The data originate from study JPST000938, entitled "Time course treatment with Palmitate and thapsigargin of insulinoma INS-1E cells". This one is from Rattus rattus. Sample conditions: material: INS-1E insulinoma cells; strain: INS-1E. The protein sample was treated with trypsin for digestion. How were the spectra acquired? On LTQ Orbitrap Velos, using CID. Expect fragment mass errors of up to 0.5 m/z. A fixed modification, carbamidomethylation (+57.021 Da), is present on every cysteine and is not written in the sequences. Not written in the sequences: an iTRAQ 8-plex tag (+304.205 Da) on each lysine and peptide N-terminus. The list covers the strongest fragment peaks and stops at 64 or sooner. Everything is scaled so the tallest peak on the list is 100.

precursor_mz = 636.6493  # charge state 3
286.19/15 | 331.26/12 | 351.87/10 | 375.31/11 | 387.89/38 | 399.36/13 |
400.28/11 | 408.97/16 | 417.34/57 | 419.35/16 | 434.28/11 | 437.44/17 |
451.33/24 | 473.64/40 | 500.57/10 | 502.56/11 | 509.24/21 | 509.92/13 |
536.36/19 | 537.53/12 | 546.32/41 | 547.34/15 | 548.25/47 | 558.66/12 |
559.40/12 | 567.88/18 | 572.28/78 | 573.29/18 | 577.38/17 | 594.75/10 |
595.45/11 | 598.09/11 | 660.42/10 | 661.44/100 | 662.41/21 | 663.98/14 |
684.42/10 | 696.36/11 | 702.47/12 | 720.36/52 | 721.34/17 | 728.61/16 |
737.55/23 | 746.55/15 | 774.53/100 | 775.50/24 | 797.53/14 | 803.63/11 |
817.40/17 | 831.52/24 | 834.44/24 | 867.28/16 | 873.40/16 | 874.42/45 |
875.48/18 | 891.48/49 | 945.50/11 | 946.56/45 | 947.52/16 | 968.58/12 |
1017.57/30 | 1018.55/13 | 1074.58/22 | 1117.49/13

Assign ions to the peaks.
y3 (417.34) | y4 (546.32) | y6 (720.36) | y7 (834.44) | y8 (891.48) | y11^2 (567.88) | b1 (419.35) | b2 (548.25) | b3 (661.44) | b4 (774.53) | b4^2 (387.89) | b5 (831.52) | b6 (946.56) | b7 (1017.57) | b7^2 (509.24) | b8 (1074.58) | b13^2 (803.63) | y2-17 (286.19) | y7-17 (817.40) | y11-17 (1117.49) | b12^2 or a4 (746.55) | y4 13C (547.34) | b3 13C (662.41) | y6 13C (721.34) | b4 13C (775.50) | b6 13C (947.52) | b7 13C (1018.55)

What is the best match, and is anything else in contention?
NELLGDAGNSSENQR
Probability correct: 99%

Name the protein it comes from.
Isoform 1 of Vesicle transport through interaction with t-SNAREs homolog 1A (Vti1a, Q9JI51-2, Rattus norvegicus), residues 101 to 115 (not unique: other genes encoding it, 3).